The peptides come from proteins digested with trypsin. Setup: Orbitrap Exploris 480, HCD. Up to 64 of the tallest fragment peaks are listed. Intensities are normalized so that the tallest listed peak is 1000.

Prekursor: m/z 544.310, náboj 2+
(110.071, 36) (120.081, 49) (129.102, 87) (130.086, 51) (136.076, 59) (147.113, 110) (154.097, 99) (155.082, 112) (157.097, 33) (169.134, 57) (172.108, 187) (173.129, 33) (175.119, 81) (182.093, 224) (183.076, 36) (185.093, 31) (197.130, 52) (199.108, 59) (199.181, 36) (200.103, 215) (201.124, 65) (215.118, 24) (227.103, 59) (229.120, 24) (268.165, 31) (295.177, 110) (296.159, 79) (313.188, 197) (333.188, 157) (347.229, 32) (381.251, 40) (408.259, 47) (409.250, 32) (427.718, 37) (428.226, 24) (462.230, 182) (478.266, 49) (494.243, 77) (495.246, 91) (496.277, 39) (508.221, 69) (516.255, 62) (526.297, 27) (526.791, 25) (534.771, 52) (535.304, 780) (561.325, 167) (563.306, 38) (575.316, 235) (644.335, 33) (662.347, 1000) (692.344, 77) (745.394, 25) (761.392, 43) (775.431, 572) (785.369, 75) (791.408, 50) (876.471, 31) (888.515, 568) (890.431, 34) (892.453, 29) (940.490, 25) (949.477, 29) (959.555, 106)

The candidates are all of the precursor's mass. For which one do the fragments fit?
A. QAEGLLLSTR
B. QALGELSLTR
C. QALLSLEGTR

Chosen: C (QALLSLEGTR).

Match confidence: very strong
Fragment matches:
ion	m/z
y1+	175.119
y3+	333.188
y4+	462.230
y5+	575.316
y6+	662.347
y7+	775.431
y8+	888.515
y9+	959.555
b2+	200.103
b3+	313.188
y6-H2O+	644.335
b2-H2O+	182.093
b2-NH3+	183.076
b3-H2O+	295.177
b3-NH3+	296.159
b4-H2O+	408.259
b5-NH3+	496.277
a2+	172.108
precursor-H2O++	535.304
int LS-CO	173.129
int LS	201.124